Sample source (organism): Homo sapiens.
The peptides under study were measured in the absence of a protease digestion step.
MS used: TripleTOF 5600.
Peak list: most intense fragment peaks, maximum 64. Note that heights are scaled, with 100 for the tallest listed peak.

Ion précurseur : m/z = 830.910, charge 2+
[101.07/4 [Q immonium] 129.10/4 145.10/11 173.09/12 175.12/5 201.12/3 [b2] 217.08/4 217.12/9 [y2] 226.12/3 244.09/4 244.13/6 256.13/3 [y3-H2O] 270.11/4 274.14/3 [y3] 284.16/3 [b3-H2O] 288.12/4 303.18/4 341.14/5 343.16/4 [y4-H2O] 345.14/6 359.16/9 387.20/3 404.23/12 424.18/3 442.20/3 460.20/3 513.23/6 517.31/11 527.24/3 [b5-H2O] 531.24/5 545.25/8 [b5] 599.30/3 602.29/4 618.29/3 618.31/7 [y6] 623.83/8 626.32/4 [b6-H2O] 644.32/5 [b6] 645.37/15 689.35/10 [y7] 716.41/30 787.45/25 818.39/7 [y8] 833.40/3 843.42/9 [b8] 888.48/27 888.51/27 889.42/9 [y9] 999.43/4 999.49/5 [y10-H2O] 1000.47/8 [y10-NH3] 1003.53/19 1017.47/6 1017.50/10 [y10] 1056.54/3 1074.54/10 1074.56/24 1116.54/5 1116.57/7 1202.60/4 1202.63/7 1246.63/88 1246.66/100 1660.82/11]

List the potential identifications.
VTTDQVQAEAKESGPT (0.99)